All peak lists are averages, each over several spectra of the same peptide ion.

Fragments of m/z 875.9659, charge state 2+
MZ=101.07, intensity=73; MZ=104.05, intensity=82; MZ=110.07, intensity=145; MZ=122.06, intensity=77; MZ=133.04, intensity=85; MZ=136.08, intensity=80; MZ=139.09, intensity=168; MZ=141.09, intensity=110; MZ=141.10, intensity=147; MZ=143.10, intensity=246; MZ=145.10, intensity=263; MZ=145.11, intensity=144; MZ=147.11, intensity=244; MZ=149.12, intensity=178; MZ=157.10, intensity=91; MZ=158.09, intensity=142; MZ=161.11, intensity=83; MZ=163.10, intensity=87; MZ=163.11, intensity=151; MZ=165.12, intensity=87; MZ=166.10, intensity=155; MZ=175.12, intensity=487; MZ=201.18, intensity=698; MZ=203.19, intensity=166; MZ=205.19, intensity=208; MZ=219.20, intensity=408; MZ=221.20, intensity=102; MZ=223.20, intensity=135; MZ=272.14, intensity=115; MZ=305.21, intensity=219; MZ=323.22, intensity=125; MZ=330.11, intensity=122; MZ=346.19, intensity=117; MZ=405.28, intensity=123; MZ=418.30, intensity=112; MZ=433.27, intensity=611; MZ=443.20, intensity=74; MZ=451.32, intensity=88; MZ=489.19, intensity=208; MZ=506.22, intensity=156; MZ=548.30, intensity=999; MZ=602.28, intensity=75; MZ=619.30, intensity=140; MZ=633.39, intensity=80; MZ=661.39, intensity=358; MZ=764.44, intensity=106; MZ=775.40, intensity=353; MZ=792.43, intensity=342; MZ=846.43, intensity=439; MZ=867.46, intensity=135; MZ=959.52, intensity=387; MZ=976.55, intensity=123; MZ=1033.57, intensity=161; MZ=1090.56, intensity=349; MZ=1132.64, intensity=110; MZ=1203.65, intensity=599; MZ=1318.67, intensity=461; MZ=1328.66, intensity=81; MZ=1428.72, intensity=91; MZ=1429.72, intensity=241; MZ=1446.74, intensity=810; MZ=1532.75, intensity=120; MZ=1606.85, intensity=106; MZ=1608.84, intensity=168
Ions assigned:
y1 175.12
y3 346.19
y4 506.22
y5 619.30
y7 775.40
y8 846.43
y9 959.52
y10 1090.56
y11 1203.65
y12 1318.67
b1 433.27
b2 548.30
b3 661.39
b4 792.43
b6 976.55
b7 1033.57
b8 1132.64
y1-NH3 158.09
y2-NH3 272.14
y4-NH3 489.19
y5-NH3 602.28
a1 405.28
a3 633.39
a4 764.44
p-NH3^2+ 867.46
internal-GV 157.10
immonium Q 101.07
immonium M 104.05
immonium C(cam) 133.04
intact tag 305.21
Assignment: [iTRAQ8plex]-QDLMLAGVIC[Carbamidomethyl]GNR
Assignment confidence: 0.99
Mods: an iTRAQ 8-plex tag on the N-terminus and carbamidomethylation on C10; Molecular formula: C66[13C]7H127N22[15N]O22S2; Theoretical neutral mass: 1749.9173 Da; Cleavages seen: 11 of 12; Protein: Phenylalanine--tRNA ligase beta subunit (pheT, P07395); Location: 588-600; Order not shown by the fragments: G11-N12

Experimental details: Species sampled: Escherichia coli. The data were collected using HCD fragmentation.